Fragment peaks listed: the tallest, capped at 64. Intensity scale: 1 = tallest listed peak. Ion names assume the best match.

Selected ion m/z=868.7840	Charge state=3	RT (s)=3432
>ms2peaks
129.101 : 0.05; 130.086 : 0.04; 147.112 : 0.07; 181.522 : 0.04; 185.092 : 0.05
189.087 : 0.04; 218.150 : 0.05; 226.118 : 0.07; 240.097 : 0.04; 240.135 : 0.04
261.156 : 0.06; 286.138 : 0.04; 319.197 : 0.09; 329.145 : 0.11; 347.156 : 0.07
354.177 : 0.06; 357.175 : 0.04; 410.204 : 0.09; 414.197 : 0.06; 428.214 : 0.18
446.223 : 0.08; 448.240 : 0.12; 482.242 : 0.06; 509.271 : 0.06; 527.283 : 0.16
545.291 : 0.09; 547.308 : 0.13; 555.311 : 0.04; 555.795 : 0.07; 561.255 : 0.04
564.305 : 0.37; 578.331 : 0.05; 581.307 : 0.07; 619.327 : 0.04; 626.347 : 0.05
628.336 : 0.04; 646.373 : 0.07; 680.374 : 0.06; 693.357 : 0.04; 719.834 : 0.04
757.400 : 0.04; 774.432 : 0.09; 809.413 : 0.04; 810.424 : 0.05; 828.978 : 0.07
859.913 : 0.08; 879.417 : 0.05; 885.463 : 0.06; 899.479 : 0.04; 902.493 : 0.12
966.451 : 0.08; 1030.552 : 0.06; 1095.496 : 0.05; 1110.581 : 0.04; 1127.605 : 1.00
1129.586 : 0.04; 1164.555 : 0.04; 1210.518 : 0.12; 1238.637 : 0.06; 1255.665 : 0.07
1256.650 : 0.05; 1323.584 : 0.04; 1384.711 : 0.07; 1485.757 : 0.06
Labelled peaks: y1-H2O 129.101, y1-NH3 130.086, y1 147.112, b2 189.087, y2 218.150, QP internal 226.118, y3 319.197, b4-H2O 329.145, b4 347.156, QPQ internal 354.177, b5-H2O 428.214, b5 446.223, y4 448.240, b6-H2O 527.283, b6 545.291, y5 547.308, y10-NH3++ 555.795, y10++ 564.305, PQQQV internal 581.307, y11-H2O++ 619.327, b7-H2O 626.347, y11++ 628.336, y6 646.373, PQQQVV internal 680.374, y7-NH3 757.400, y7 774.432, y8-NH3 885.463, b10-H2O 899.479, y8 902.493, y9 1030.552, y10-NH3 1110.581, y10 1127.605, y21++ 1129.586, y11-NH3 1238.637, y11 1255.665, y12 1384.711, y13 1485.757
Interpretation: STGTVVVTTATTTQ(deam)QPQQQVVETAK (85%) / STGTVVVTTATTTQQ(deam)PQQQVVETAK (15%)
Precursor error: +0.4 ppm | Explained intensity: 73% | Backbone bonds with an ion: 17 of 24 | Species: Pisum sativum | Precursor neutral mass: 2603.330 Da | Order taken from the database: S1-T2, G3-T4, V7-T12

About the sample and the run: organism=Lathyrus oleraceus. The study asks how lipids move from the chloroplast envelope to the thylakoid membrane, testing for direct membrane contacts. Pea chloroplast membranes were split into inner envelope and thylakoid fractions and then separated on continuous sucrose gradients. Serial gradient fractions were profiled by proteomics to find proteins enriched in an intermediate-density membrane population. Sample details: material: chloroplast membrane fraction; extract: sucrose gradient membrane fraction, in-gel tryptic digest. Cleaved with trypsin. Measured on Orbitrap Eclipse.